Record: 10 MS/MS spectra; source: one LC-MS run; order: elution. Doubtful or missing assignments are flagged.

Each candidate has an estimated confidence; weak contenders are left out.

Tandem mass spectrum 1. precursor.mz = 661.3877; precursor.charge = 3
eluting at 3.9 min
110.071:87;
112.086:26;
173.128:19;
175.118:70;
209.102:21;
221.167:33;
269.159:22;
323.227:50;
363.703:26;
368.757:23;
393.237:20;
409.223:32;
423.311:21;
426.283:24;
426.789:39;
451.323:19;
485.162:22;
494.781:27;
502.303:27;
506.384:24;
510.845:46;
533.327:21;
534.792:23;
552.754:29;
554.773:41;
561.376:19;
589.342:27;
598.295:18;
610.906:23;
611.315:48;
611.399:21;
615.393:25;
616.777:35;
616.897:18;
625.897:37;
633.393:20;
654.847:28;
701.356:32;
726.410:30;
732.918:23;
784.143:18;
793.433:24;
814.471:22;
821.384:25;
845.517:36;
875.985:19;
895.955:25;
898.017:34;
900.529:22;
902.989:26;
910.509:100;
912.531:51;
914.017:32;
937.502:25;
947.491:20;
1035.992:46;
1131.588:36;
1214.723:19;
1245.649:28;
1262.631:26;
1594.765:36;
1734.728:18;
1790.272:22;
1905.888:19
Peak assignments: y1 (175.118), y7 (821.384), b2²⁺ (426.283), b6-H2O²⁺ (615.393), R-NH3 immonium (112.086)
Candidate: [+304.2071]-K[+304.2071]NPVISQTGSWR picked at isotope +1
Conf.: 35%
Other possibilities: n/a

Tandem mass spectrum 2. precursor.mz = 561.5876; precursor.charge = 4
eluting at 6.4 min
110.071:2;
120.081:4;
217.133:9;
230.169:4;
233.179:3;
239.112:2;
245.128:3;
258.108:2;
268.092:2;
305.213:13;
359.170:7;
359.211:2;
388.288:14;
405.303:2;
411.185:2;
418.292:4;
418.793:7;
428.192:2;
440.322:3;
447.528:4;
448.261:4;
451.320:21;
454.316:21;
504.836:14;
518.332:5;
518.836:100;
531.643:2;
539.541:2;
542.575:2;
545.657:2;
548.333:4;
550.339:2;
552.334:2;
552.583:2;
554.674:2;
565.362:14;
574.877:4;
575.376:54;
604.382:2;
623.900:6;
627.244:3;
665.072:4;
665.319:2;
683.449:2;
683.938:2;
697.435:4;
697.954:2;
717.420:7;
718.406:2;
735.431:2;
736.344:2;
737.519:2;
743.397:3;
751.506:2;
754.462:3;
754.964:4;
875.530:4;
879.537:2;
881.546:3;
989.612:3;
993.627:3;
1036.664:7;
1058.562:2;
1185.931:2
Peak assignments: y1 (451.320), y2 (565.362), b1 (737.519), b2²⁺ (418.793), b3²⁺ (454.316), b4 (1036.664), b4²⁺ (518.836), b5²⁺ (575.376), b6²⁺ (623.900), b7²⁺ (697.435), y2-NH3 (548.333), y4-H2O (735.431), int. PF-CO (217.133), int. PF (245.128), F immonium (120.081), intact tag (305.213)
Candidate: [+304.2071]-K[+304.2071]VAEIPFN[-17.0265]STNK[+304.2071]
Conf.: 55%
Other possibilities: [+304.2071]-K[+304.2071]VAEIPFNSTN[-17.0265]K[+304.2071], 10%

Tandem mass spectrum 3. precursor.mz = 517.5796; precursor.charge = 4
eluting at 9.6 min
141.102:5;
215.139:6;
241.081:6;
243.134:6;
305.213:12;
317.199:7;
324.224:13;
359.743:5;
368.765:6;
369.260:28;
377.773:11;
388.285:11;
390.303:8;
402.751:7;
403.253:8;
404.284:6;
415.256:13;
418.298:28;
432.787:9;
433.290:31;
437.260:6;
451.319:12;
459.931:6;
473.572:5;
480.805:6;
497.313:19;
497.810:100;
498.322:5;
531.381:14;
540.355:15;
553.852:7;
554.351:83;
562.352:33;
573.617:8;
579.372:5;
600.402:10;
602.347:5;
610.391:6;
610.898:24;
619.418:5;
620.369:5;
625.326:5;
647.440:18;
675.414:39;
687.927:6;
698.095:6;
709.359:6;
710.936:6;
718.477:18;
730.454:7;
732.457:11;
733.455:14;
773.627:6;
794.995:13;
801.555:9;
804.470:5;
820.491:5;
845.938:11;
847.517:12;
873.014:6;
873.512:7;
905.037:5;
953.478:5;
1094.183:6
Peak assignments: y1 (451.319), y3 (647.440), y3²⁺ (324.224), y4 (718.477), y4²⁺ (359.743), y5 (847.517), y6²⁺ (480.805), b1²⁺ (369.260), b2²⁺ (433.290), b3²⁺ (497.810), b4²⁺ (554.351), b5²⁺ (610.898), b6²⁺ (675.414), b7²⁺ (710.936), y5-H2O²⁺ (415.256), int. EL-CO (215.139), int. EL (243.134), intact tag (305.213)
Candidate: [+304.2071]-K[+304.2071]QELLEALT[-18.0106]K[+304.2071]
Conf.: 90%
Other possibilities: n/a
Precursor mass error: -1.4 ppm

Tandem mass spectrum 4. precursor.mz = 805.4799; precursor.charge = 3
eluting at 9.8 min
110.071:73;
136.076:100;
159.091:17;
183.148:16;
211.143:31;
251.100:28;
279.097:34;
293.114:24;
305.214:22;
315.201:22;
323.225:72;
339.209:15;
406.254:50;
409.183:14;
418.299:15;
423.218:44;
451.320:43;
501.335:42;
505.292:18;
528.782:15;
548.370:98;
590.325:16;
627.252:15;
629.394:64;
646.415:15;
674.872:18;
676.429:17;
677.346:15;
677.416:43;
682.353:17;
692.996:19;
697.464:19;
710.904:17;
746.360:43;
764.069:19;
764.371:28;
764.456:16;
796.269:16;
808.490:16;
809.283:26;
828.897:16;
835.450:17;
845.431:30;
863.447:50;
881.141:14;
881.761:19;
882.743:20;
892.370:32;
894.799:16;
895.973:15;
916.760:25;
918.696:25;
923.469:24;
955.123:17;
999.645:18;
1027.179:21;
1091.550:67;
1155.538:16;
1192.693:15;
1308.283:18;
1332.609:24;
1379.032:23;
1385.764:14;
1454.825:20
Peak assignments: y1 (451.320), y2 (548.370), y4 (676.429), y7 (999.645), b2 (501.335), b3 (629.394), intact tag (305.214)
Candidate: [+304.2071]-PVQISAASQASAPILGAPK[+304.2071]
Conf.: 75%
Other possibilities: n/a

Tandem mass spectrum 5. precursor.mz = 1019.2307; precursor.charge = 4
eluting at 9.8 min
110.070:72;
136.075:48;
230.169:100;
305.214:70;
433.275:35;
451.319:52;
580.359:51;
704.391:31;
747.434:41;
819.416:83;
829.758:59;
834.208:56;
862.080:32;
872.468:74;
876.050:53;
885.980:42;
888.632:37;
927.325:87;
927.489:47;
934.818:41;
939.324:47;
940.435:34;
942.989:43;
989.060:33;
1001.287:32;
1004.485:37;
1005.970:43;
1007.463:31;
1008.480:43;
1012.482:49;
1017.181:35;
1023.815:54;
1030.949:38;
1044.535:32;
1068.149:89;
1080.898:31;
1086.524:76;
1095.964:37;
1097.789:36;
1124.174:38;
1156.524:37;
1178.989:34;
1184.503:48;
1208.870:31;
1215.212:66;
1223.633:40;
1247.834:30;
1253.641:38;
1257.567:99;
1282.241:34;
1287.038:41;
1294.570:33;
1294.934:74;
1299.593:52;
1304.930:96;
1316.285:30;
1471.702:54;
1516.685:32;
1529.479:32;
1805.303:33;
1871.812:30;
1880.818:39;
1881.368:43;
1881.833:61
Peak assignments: y1 (451.319), y2 (580.359), y4 (872.468), y6 (1044.535), y16²⁺ (1030.949), y24³⁺ (1124.174), b1 (433.275), b4 (704.391), b5 (819.416), b8²⁺ (747.434), b11²⁺ (942.989), Y immonium (136.075), intact tag (305.214)
Candidate: [+304.2071]-QGVDDIEK[+304.2071]FEDEGAGFEESSETGDYEEK[+304.2071], carrying a sodium ion in place of a proton (+21.982 Da) at an undetermined site
Conf.: 40%
Other possibilities: n/a

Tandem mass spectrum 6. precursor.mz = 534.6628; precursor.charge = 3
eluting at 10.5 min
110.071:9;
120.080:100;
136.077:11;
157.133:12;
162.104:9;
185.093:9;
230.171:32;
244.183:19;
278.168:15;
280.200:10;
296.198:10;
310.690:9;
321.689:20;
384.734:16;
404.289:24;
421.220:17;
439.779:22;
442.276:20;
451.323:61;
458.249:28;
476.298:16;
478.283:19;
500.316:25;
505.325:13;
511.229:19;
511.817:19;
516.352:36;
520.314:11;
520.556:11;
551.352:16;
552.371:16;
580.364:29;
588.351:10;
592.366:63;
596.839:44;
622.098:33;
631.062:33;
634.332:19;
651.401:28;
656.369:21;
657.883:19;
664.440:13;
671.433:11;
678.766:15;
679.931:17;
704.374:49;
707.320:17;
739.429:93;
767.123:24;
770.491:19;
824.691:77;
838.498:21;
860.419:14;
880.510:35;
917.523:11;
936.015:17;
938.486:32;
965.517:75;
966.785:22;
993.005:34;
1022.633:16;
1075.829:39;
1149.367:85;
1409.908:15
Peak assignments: y1 (451.323), y2 (580.364), y3 (651.401), b2 (505.325), b3 (592.366), b4 (739.429), b5 (838.498), b7 (1022.633), F immonium (120.080)
Candidate: [+304.2071]-LSSFVLAEK[+304.2071]
Conf.: 99%
Other possibilities: n/a
Precursor mass error: -1.2 ppm | Termini: one end was not made by the enzyme

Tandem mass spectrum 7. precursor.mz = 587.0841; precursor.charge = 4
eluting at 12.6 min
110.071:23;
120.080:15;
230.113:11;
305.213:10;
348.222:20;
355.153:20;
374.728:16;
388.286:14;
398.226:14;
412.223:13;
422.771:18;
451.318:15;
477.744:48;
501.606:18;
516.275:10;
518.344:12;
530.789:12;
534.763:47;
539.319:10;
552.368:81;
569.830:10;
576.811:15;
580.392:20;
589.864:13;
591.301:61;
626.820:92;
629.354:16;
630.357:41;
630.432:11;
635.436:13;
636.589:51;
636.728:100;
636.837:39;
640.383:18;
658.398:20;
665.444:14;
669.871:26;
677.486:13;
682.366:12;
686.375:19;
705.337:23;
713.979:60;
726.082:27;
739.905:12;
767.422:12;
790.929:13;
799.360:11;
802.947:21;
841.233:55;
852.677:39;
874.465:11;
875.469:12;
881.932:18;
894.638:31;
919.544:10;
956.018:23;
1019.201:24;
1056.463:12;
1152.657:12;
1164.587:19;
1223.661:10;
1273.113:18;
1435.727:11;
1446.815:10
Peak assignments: y1 (451.318), y2 (552.368), y3 (665.444), b3 (516.275), b4 (629.354), b5 (686.375), b6²⁺ (412.223), b7²⁺ (477.744), b8²⁺ (534.763), b9²⁺ (591.301), b10²⁺ (626.820), b12²⁺ (739.905), b9-NH3 (1164.587), H immonium (110.071), intact tag (305.213)
Candidate: [+304.2071]-N[-17.0265]GGLGHMNIALLSDLTK[+304.2071]
Conf.: 70%
Other possibilities: n/a

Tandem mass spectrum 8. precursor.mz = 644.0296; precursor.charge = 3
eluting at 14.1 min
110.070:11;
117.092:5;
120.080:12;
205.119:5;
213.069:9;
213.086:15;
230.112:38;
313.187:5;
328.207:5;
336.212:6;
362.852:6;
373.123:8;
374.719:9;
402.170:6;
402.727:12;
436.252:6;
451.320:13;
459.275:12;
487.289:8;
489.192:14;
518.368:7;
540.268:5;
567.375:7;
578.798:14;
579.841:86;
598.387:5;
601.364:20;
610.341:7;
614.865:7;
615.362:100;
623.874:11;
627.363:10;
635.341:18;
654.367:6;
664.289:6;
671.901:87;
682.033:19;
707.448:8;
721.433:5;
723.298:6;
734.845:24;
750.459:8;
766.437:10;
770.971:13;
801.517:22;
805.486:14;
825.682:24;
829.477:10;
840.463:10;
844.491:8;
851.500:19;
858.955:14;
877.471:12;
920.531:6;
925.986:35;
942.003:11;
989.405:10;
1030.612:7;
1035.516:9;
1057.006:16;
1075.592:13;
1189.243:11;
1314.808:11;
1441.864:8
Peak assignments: y2 (230.112), b4²⁺ (402.727), b5²⁺ (459.275), b6 (1030.612), b7²⁺ (579.841), b8²⁺ (615.362), b9²⁺ (671.901), b10 (1441.864), b10²⁺ (721.433), b11²⁺ (770.971), y2-NH3 (213.086), b3-H2O²⁺ (336.212), int. LQA (313.187)
Candidate: [+304.2071]-RVEDILQALVVC[+57.0215]PN
Conf.: 99%
Other possibilities: n/a
Precursor mass error: -0.4 ppm | Termini: one end was not made by the enzyme

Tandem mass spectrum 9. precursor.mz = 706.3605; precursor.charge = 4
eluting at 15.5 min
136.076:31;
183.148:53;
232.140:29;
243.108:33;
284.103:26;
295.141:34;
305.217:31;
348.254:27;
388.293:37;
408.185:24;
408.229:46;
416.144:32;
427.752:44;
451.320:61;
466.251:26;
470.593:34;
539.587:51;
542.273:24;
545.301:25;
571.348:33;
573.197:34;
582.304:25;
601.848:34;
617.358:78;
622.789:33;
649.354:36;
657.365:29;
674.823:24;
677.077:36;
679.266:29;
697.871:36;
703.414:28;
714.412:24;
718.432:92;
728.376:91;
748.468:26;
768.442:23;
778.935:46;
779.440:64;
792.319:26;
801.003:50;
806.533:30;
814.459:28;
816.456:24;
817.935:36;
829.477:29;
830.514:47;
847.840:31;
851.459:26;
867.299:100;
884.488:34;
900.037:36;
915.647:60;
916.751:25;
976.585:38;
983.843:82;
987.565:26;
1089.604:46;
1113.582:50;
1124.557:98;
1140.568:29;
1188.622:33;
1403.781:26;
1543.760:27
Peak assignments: y1 (451.320), y6 (1089.604), y6²⁺ (545.301), y7²⁺ (601.848), y10²⁺ (779.440), b7 (867.299), y8-NH3²⁺ (657.365), Y immonium (136.076), intact tag (305.217)
Candidate: MPC[+57.0215]AEDYLSVVLNQLC[+57.0215]VLHEK[+304.2071]
Conf.: 90%
Other possibilities: n/a
Precursor mass error: -0.3 ppm

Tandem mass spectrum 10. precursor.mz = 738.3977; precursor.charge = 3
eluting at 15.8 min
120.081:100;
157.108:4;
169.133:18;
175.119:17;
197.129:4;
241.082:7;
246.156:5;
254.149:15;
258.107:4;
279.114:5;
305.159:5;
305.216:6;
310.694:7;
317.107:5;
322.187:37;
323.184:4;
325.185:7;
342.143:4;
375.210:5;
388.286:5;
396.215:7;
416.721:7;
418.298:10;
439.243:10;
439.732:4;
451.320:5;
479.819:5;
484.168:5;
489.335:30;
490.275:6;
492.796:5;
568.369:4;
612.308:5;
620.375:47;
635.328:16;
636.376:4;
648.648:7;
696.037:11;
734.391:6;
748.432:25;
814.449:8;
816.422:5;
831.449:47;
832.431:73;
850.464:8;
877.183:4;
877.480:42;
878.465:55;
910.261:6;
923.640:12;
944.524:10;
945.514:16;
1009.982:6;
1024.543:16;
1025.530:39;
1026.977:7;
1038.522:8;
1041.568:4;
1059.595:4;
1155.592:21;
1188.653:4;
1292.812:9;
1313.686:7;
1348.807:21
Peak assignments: y1 (175.119), y2 (322.187), y8 (832.431), y8²⁺ (416.721), y9 (945.514), b1 (418.298), b2 (489.335), b3 (620.375), b4 (748.432), b5 (877.480), b6 (1024.543), b7 (1155.592), y1-H2O (157.108), y2-NH3 (305.159), y10-NH3 (1041.568), int. PV-CO (169.133), int. PV (197.129), int. PVG (254.149), int. QE (258.107), int. FM (279.114), int. PVGA (325.185), F immonium (120.081), intact tag (305.216)
Candidate: [+304.2071]-LAMQEFMILPVGAAN[+0.9840]FR
Conf.: 35%
Other possibilities: [+304.2071]-LAMQEFMILPVGAANFR picked at isotope +1, 5%

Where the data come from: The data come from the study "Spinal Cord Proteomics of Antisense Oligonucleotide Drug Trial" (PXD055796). The analysed material came from Homo sapiens. Post-mortem spinal cord tissue from C9orf72 ALS patients treated with the antisense oligonucleotide BIIB078, untreated C9orf72 ALS cases and controls was profiled by global proteomics to assess target engagement and proteome changes. Samples were TMT-multiplexed in two batches, each fractionated offline by high-pH reversed-phase chromatography. Conditions of this sample: run type: fraction series; material: spinal cord tissue; extract: high-pH reversed-phase peptide fraction; fraction: 25. Protease used: trypsin. Mass spectrometer Orbitrap Astral, fragmentation HCD.